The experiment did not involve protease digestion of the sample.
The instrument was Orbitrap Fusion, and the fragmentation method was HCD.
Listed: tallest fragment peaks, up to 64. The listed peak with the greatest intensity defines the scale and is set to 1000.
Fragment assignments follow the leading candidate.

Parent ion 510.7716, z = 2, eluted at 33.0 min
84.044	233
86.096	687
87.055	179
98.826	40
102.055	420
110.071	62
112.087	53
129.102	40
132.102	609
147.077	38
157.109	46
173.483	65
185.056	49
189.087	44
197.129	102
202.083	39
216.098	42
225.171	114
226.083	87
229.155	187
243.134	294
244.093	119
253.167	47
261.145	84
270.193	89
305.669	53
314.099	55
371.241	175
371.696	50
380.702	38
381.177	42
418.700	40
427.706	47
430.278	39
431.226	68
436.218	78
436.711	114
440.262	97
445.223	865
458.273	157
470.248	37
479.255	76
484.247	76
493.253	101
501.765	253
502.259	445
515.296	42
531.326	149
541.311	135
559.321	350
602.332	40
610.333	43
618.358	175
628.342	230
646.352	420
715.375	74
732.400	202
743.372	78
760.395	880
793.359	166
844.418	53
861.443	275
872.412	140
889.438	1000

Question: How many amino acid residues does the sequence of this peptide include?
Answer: 9 amino acid residues.

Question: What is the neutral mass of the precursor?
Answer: 1019.529 Da, which is the difference m/z − 1.00728 multiplied by 2.

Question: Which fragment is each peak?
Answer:
- y1, 132.10
- y2, 261.15
- b2, 270.19
- b3, 371.24
- b4, 458.27
- b5, 559.32
- b6, 646.35
- b7, 760.40
- b7^2, 380.70
- b8, 889.44
- b8^2, 445.22
- y2-18, 243.13
- b2-17, 253.17
- b4-18, 440.26
- b5-18, 541.31
- b6-18, 628.34
- b7-17, 743.37
- b7-18^2, 371.70
- b8-17, 872.41
- b8-18^2, 436.22
- b8-17^2, 436.71
- a4, 430.28
- a5, 531.33
- a6, 618.36
- a7, 732.40
- a8, 861.44
- parent-18^2, 501.77
- parent-17^2, 502.26
- internal TS, 189.09
- internal SN, 202.08
- internal NE-28, 216.10
- internal NE-18, 226.08
- internal NE, 244.09
- immonium E-18, 84.04
- immonium L/I, 86.10
- immonium N, 87.06
- immonium E, 102.06
- immonium R-17, 112.09

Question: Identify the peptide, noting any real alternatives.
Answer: RLTSTSNEL
Certainty: 0.99

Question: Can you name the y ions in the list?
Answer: y1 and y2.

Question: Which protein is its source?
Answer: UV radiation resistance-associated gene protein (UVRAG, Q9P2Y5), residues 225 to 233.

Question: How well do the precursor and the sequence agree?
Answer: The deviation from the calculated m/z of 510.7696 is +3.8 ppm.